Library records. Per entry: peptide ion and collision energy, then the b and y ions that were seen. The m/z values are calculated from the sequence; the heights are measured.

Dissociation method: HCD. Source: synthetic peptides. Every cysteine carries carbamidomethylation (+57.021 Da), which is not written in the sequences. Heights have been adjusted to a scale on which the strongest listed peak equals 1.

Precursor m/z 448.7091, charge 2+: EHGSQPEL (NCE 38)
132.102(0.47) = y1
261.145(0.03) = y2
267.109(0.78) = b2
270.114(0.02) = b5^2
318.640(0.02) = b6^2
324.130(0.29) = b3
358.197(0.16) = y3
411.162(0.24) = b4
539.221(1.00) = b5
636.274(0.03) = b6
765.316(0.03) = b7

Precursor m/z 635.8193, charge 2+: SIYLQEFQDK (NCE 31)
147.113(0.09) = y1
201.123(0.69) = b2
262.140(0.20) = y2
364.187(0.58) = b3
390.198(0.15) = y3
397.688(0.03) = y6^2
454.230(0.03) = y7^2
477.271(0.06) = b4
535.761(0.06) = y8^2
537.267(0.44) = y4
605.329(0.01) = b5
666.309(0.49) = y5
734.372(0.02) = b6
794.368(0.85) = y6
907.452(0.79) = y7
1070.515(1.00) = y8

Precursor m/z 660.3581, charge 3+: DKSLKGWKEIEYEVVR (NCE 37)
175.119(0.85) = y1
244.129(0.31) = b2
274.187(0.12) = y2
315.184(0.05) = b6^2
331.161(0.21) = b3
373.256(0.31) = y3
444.245(0.11) = b4
472.272(0.06) = b8^2
502.298(0.35) = y4
536.793(0.17) = b9^2
582.817(0.11) = y9^2
593.335(0.06) = b10^2
629.362(0.13) = b6
665.362(0.98) = y5
704.367(0.07) = y11^2
768.414(0.26) = y12^2
794.404(1.00) = y6
815.441(0.05) = b7
824.956(0.07) = y13^2
868.473(0.27) = y14^2
907.488(0.62) = y7
943.536(0.07) = b8
1036.531(0.56) = y8
1072.579(0.08) = b9
1164.626(0.20) = y9
1407.727(0.09) = y11

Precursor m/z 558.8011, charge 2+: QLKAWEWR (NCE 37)
175.119(0.37) = y1
242.150(0.05) = b2
314.184(0.02) = b5^2
361.198(0.57) = y2
438.230(0.08) = y6^2
490.241(0.17) = y3
676.320(0.57) = y4
747.357(1.00) = y5
875.452(0.68) = y6
988.536(0.06) = y7